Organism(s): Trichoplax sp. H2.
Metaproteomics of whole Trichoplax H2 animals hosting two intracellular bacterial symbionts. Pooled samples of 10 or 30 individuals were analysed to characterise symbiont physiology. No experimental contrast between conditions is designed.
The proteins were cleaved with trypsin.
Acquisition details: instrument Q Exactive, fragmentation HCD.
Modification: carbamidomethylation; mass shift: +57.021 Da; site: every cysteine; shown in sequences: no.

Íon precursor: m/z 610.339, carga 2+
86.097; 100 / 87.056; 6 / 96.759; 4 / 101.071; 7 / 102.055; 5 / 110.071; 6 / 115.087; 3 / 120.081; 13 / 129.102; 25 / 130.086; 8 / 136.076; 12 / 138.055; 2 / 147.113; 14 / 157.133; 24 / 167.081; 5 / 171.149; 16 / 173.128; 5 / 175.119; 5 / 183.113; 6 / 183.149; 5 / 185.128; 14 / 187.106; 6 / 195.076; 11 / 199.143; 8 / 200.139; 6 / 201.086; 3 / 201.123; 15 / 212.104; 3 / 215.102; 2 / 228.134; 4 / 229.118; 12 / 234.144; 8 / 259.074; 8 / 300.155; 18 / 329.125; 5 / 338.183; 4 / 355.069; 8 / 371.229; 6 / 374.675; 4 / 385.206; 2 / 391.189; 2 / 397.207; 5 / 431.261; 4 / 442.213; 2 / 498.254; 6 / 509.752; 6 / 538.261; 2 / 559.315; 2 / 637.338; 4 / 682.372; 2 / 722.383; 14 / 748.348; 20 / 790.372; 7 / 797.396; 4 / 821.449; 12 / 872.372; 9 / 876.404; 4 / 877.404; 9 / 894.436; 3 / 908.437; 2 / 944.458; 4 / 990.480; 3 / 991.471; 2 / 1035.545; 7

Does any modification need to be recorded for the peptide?
Modifications to report: none.

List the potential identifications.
{"IADVVYQNAVK": 0.99}

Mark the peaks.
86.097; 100 imm L/I / 87.056; 6 imm N / 96.759; 4 ? / 101.071; 7 imm Q / 102.055; 5 ? / 110.071; 6 ? / 115.087; 3 ? / 120.081; 13 ? / 129.102; 25 y1-H2O+ / 130.086; 8 y1-NH3+ / 136.076; 12 imm Y / 138.055; 2 ? / 147.113; 14 y1+ / 157.133; 24 a2+ / 167.081; 5 ? / 171.149; 16 VV-CO internal / 173.128; 5 ? / 175.119; 5 ? / 183.113; 6 ? / 183.149; 5 ? / 185.128; 14 b2+ / 187.106; 6 DV-CO internal / 195.076; 11 ? / 199.143; 8 VV internal / 200.139; 6 ? / 201.086; 3 ? / 201.123; 15 ? / 212.104; 3 ? / 215.102; 2 DV internal / 228.134; 4 ? / 229.118; 12 ? / 234.144; 8 ? / 259.074; 8 ? / 300.155; 18 b3+ / 329.125; 5 ? / 338.183; 4 ? / 355.069; 8 ? / 371.229; 6 ? / 374.675; 4 ? / 385.206; 2 ADVV internal / 391.189; 2 ? / 397.207; 5 ? / 431.261; 4 y4+ / 442.213; 2 ? / 498.254; 6 ? / 509.752; 6 ? / 538.261; 2 ? / 559.315; 2 y5+ / 637.338; 4 ? / 682.372; 2 ? / 722.383; 14 y6+ / 748.348; 20 ? / 790.372; 7 ? / 797.396; 4 ? / 821.449; 12 y7+ / 872.372; 9 ? / 876.404; 4 ? / 877.404; 9 ? / 894.436; 3 ? / 908.437; 2 ? / 944.458; 4 ? / 990.480; 3 ? / 991.471; 2 ? / 1035.545; 7 y9+

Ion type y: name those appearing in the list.
y1, y4, y5, y6, y7 and y9.

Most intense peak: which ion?
m/z: 86.097 | Ion: imm L/I | Description: the immonium ion of leucine or isoleucine